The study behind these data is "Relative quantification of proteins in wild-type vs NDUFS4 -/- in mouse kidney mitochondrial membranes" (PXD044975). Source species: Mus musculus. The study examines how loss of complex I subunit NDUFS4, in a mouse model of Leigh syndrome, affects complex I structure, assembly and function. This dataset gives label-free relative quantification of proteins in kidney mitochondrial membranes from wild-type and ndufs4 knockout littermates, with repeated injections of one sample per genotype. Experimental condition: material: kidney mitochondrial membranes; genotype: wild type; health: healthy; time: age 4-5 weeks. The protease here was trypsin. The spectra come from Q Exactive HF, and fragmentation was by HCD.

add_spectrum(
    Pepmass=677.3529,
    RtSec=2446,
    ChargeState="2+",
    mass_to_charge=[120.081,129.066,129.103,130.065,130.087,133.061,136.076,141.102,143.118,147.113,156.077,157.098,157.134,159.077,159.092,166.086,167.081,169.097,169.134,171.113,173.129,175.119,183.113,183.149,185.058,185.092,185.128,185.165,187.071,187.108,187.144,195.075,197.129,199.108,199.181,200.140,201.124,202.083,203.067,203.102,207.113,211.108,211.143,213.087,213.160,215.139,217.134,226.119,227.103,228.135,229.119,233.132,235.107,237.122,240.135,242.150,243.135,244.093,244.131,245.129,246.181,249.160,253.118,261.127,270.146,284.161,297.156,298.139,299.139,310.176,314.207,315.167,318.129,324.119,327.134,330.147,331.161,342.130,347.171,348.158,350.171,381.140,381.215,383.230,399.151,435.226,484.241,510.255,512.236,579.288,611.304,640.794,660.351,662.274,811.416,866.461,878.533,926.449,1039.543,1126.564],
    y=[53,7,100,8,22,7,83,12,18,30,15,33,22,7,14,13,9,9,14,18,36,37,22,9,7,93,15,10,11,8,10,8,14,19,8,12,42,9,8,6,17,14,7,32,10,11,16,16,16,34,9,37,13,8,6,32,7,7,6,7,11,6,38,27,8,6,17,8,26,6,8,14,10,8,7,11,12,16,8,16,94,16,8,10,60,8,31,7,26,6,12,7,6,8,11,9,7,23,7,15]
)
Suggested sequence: INSLDSLTEAYK (90%)
Elemental formula: C59H96N14O22 | Mass error: +6.6 ppm | Cleavages seen: 9 of 11 | Observed mass: 1352.691 Da
Fragment annotation: 147.113 (y1) | 310.176 (y2) | 381.215 (y3) | 510.255 (y4) | 611.304 (y5) | 811.416 (y7) | 926.449 (y8) | 1126.564 (y10) | 228.135 (b2) | 315.167 (b3) | 129.103 (y1-H2O) | 130.087 (y1-NH3) | 211.108 (b2-NH3) | 297.156 (b3-H2O) | 298.139 (b3-NH3) | 200.140 (a2) | 136.076 (Imm-Y)